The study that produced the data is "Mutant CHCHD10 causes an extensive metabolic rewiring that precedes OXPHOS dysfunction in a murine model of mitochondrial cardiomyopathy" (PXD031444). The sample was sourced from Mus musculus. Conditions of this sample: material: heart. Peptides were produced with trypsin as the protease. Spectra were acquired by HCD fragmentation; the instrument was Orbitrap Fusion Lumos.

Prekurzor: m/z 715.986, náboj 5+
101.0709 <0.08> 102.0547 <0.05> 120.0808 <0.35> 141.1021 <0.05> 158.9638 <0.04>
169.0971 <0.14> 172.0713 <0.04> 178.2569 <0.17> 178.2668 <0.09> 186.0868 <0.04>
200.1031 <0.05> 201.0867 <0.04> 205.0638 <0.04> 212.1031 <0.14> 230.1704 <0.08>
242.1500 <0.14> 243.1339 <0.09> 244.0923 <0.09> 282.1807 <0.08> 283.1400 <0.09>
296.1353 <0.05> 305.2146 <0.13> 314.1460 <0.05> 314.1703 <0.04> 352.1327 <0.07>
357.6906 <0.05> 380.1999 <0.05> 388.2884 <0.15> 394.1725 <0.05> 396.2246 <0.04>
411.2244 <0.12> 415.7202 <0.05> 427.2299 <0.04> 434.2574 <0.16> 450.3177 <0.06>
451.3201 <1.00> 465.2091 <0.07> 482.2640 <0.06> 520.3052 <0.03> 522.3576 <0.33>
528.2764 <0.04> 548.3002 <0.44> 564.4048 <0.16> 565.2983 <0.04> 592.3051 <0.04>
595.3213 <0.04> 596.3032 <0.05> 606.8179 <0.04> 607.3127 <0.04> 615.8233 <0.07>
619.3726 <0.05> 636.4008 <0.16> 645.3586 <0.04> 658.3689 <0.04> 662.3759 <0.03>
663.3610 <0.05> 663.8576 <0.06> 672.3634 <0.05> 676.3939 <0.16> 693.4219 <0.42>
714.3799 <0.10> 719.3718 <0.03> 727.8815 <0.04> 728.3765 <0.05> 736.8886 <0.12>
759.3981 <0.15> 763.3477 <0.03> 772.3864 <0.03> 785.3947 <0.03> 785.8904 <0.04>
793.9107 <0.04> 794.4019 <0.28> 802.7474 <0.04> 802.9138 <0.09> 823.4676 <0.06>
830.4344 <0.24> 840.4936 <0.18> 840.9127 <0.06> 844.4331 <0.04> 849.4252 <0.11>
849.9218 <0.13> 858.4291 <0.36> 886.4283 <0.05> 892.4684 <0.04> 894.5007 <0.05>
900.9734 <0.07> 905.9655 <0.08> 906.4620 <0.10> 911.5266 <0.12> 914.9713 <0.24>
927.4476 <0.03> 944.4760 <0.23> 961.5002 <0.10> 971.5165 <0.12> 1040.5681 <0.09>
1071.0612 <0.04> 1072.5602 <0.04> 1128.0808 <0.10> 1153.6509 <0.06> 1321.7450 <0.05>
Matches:
1. ENPNANK(+304.21)GTLEDQIIQANPALEAFGNAK(+304.21) (99%)
Mods: a TMTpro tag on K7 and a TMTpro tag on K28
Intensity explained: 67%
Backbone bonds with an ion: 20 of 27
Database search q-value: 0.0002
From protein: Myosin-6 (Myh6, Q02566)
Protein's organism: Mus musculus
Measured neutral mass: 3574.894 Da
Residues whose order the peaks leave open: E1-N2, P3-K7, Q16-A17, P19-A20
Assignments:
101.0709 imm Q
102.0547 a1
120.0808 imm F
141.1021 internal PA-CO
169.0971 internal PA
172.0713 internal GN
186.0868 internal NA
200.1031 internal QA
201.0867 internal EA
212.1031 internal NP
242.1500 internal QI
243.1339 internal LE
244.0923 b2
282.1807 internal PAL
283.1400 internal PNA
305.2146 cleaved tag
314.1460 internal QAN
314.1703 internal ALE
396.2246 internal NPAL
411.2244 internal PALE
427.2299 internal IQAN
451.3201 y1
482.2640 internal PALEA
522.3576 y2
528.2764 b7-NH3²⁺
565.2983 b8²⁺
606.8179 b9-H2O²⁺
607.3127 b9-NH3²⁺
615.8233 b9²⁺
619.3726 y3-NH3
636.4008 y3
663.3610 b10-H2O²⁺
663.8576 b10-NH3²⁺
672.3634 b10²⁺
676.3939 y4-NH3
693.4219 y4
727.8815 b11-H2O²⁺
728.3765 b11-NH3²⁺
736.8886 b11²⁺
785.3947 b12-H2O²⁺
785.8904 b12-NH3²⁺
794.4019 b12²⁺
823.4676 y5-NH3
840.4936 y5
849.4252 b13-H2O²⁺
849.9218 b13-NH3²⁺
858.4291 b13²⁺
894.5007 y6-NH3
905.9655 b14-H2O²⁺
906.4620 b14-NH3²⁺
911.5266 y6
914.9713 b14²⁺
971.5165 b15²⁺
1040.5681 y7
1071.0612 b17²⁺
1072.5602 b7
1128.0808 b18²⁺
1153.6509 y8
1321.7450 y10